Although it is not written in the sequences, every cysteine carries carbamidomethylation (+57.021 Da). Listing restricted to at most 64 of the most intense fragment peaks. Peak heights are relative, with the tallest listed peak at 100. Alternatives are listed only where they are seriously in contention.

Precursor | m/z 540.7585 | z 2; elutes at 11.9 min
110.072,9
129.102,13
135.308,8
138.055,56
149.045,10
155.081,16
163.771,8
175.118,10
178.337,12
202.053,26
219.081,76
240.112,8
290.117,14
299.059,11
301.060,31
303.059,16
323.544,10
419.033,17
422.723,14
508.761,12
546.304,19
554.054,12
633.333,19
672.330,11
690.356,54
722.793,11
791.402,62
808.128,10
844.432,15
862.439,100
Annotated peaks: 175.118 [y1] | 546.304 [y5] | 633.333 [y6] | 690.356 [y7] | 791.402 [y8] | 862.439 [y9] | 219.081 [b2] | 290.117 [b3] | 844.432 [y9-H2O] | 422.723 [y9-H2O(2+)] | 155.081 [b2-CH4SO] | 508.761 [prec-CH4SO(2+)]
Proposed peptide: AM[Oxidation]ATGSGSNLR
Reliability: 0.99
Formula: C41H73N15O17S | Calculated mass: 1079.5030 Da | Precursor mass error: -0.5 ppm | Bonds covered: 6 of 10 | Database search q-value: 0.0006 | Organism: Homo sapiens | Neutral mass: 1079.502 Da | Stretches of unproven order: A1-M2, G7-L10

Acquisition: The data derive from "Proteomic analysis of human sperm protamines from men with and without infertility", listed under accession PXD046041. The sample originates from Homo sapiens. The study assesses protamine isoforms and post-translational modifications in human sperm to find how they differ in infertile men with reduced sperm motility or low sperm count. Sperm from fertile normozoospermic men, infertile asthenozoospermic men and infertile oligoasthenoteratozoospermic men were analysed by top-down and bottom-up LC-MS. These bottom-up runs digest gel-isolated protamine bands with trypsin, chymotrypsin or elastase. Sample conditions: material: sperm; extract: acid-extracted protamines, gel bands of protamine 1 and 2. Proteolysis was carried out with trypsin. The data come from Orbitrap Fusion Lumos.